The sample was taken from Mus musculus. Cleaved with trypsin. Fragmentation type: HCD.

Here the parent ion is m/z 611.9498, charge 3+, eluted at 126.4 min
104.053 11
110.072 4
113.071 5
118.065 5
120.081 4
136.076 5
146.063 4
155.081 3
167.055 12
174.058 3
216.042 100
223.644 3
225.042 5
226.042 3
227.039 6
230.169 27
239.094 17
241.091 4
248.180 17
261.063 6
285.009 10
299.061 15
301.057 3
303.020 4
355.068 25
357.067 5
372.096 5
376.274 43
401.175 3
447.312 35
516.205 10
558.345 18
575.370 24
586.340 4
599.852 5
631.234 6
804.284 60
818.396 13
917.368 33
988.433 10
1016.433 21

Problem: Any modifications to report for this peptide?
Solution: Yes. On the peptide: acetylation on the N-terminus, phosphorylation on Y9 and a TMT 6/10/11-plex tag on K12.

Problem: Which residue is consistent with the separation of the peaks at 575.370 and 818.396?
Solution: Gap: 243.026 | Match: tyrosine (Y) with phosphorylation | Residue mass: 243.030

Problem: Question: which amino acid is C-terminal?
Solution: K, lysine.

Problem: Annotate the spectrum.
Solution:
mz,ion
104.053,Imm-M
136.076,Imm-Y
146.063,a1
174.058,b1
216.042,Imm-Y(ph)
230.169,whole tag
372.096,internal Y[Phospho]Q
376.274,y1
401.175,internal DRE
447.312,y2
516.205,internal DDRE
558.345,y3-NH3
575.370,y3
804.284,b6
818.396,y4
917.368,b7
988.433,a8
1016.433,b8

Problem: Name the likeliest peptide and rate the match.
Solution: [Acetyl]-MDDREDLVY[Phospho]QAK[TMT6plex]
Estimated confidence: high

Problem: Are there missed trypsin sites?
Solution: The enzyme failed to cut after R4, giving a count of 1.

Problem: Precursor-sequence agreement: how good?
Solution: The deviation from the calculated m/z of 611.9479 is +3.1 ppm.